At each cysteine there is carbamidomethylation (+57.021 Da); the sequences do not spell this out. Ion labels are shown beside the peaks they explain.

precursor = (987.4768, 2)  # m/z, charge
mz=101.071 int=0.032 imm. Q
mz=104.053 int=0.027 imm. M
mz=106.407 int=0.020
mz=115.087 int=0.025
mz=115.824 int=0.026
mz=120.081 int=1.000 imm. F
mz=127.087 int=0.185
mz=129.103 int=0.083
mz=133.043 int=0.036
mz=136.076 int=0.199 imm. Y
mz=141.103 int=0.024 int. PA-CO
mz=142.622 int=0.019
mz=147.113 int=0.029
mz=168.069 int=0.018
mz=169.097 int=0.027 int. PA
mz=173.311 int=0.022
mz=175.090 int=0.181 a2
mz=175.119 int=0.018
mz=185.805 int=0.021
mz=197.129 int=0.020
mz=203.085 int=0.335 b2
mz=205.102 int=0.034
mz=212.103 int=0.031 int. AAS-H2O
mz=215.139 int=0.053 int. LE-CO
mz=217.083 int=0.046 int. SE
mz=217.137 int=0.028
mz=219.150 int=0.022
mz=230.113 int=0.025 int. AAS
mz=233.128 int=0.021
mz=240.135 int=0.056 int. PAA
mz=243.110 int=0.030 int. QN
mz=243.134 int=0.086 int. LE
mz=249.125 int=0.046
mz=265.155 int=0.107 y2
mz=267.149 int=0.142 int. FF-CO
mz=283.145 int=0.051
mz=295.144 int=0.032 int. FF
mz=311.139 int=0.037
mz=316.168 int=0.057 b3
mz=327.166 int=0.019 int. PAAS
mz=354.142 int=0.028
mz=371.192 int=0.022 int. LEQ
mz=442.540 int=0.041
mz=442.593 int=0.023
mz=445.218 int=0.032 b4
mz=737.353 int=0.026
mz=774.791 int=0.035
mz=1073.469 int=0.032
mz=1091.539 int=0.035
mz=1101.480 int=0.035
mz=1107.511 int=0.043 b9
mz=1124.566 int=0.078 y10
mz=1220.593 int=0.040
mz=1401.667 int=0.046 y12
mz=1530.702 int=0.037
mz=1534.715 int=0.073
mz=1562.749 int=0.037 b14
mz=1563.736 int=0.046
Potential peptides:
  AMLEQNYTRPAASEFFV (very high, 98%)
PTMs: none; Chemical formula: C89H132N22O27S; Theoretical neutral mass: 1972.9353 Da; Share of listed intensity explained: 69%; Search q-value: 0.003; From protein: Ferredoxin (HMPREF9195_00254, A0AA87NU58); Residues: 258-274; Neutral mass: 1972.939 Da

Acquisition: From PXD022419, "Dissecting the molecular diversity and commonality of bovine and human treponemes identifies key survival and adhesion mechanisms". Sample details: organism: Treponema sp. T19; material: cell pellet. Proteolytic enzyme: trypsin. For these measurements the instrument was Q Exactive.